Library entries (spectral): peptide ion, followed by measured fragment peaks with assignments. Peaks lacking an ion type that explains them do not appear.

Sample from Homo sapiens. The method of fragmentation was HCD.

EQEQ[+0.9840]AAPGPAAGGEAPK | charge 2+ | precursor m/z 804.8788
* 951.488 / 100 <y11>
* 240.098 / 20 <b2-H2O>
* 241.081 / 17 <b2-NH3>
* 129.102 / 16 <y1-H2O>
* 1022.525 / 15 <y12>
* 258.108 / 15 <b2>
* 244.165 / 13 <y2>
* 102.055 / 11 <a1>
* 569.218 / 11 <b5-H2O>
* 259.091 / 11 <int(EQ[+0.9840])>
* 558.285 / 10 <y6>
* 240.134 / 10 <int(AAP)>
* 169.097 / 10 <int(AP)>
* 797.408 / 10 <y9>
* 201.086 / 9 <int(Q[+0.9840]A)>
* 369.139 / 9 <b3-H2O>
* 498.180 / 8 <b4-H2O>
* 394.205 / 7 <int(PGPAA)>
* 370.126 / 7 <b3-NH3>
* 854.429 / 7 <y10>
* 141.102 / 6 <int(AP-CO)>
* 387.150 / 6 <b3>
* 1093.557 / 6 <y13>
* 476.248 / 6 <y11^2>
* 200.103 / 6 <int(AAG)>
* 587.231 / 6 <b5>
* 629.322 / 5 <y7>
* 143.081 / 5 <int(AA)>
* 147.113 / 5 <y1>
* 323.171 / 5 <int(APGP)>
* 115.087 / 4 <int(AA-CO)>
* 129.065 / 4 <int(AG)>
* 272.124 / 4 <int(Q[+0.9840]AA)>
* 330.128 / 4 <int(EQ[+0.9840]A)>
* 155.081 / 4 <int(PG)>
* 130.086 / 4 <y1-NH3>
* 231.097 / 4 <int(EQ[+0.9840]-CO)>
* 101.071 / 3 <immonium Q>
* 312.117 / 2 <int(EQ[+0.9840]A-H2O)>
* 516.195 / 2 <b4>
Chance of being right: 0.99

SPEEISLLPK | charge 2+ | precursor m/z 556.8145
* 513.299 / 100 <y9^2>
* 244.166 / 75 <y2>
* 928.537 / 52 <y8>
* 799.495 / 37 <y7>
* 185.093 / 35 <b2>
* 670.451 / 33 <y6>
* 157.098 / 25 <a2>
* 443.179 / 23 <b4>
* 314.136 / 20 <b3>
* 547.811 / 17 <p-H2O^2>
* 869.464 / 16 <b8>
* 357.250 / 15 <y3>
* 738.370 / 11 <b7-H2O>
* 129.103 / 9 <y1-H2O>
* 226.155 / 9 <y2-H2O>
* 756.385 / 8 <b7>
* 910.531 / 8 <y8-H2O>
* 147.113 / 6 <y1>
* 469.231 / 6 <int(PEEI)>
* 227.103 / 5 <int(PE)>
* 296.125 / 5 <b3-H2O>
* 215.140 / 5 <int(EI-CO)>
* 470.335 / 5 <y4>
* 625.287 / 5 <b6-H2O>
* 538.252 / 5 <b5-H2O>
* 243.135 / 5 <int(EI)>
* 425.168 / 4 <b4-H2O>
* 415.182 / 3 <a4>
* 728.382 / 2 <a7>
Chance of being right: 0.99

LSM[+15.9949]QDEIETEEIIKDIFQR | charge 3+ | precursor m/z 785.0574
* 718.354 / 100 <y17^3>
* 1003.512 / 78 <y16^2>
* 939.481 / 75 <y15^2>
* 747.365 / 64 <y18^3>
* 779.058 / 51 <p-H2O^3>
* 760.904 / 40 <y12^2>
* 881.968 / 36 <y14^2>
* 817.446 / 34 <y13^2>
* 1077.030 / 29 <y17^2>
* 995.002 / 26 <y16-NH3^2>
* 1120.544 / 24 <y18^2>
* 763.729 / 23 <p-CH4SO^3>
* 678.359 / 15 <y5>
* 696.382 / 15 <y11^2>
* 806.453 / 13 <y6>
* 994.506 / 13 <y16-H2O^2>
* 201.124 / 12 <b2>
* 476.219 / 10 <b4>
* 919.537 / 10 <y7>
* 348.159 / 8 <b3>
* 591.247 / 8 <b5>
* 235.076 / 8 <int(SM[+15.9949])>
* 330.148 / 8 <b3-H2O>
* 276.102 / 8 <int(M[+15.9949]Q)>
* 563.331 / 8 <y4>
* 581.337 / 8 <y9^2>
* 173.129 / 7 <a2>
* 752.390 / 7 <y12-NH3^2>
* 363.135 / 5 <int(SM[+15.9949]Q)>
* 1112.038 / 5 <y18-NH3^2>
* 450.248 / 5 <y3>
* 702.273 / 4 <b6-H2O>
* 175.120 / 4 <y1>
* 872.956 / 4 <y14-H2O^2>
* 833.374 / 4 <b7>
* 720.290 / 4 <b6>
* 403.731 / 4 <y6^2>
* 478.161 / 4 <int(SM[+15.9949]QD)>
* 1111.544 / 3 <y18-H2O^2>
* 1045.024 / 3 <y17-CH4SO^2>
* 645.859 / 3 <y10^2>
* 460.272 / 3 <y7^2>
* 751.901 / 3 <y12-H2O^2>
* 1321.548 / 3 <b11>
Chance of being right: 0.99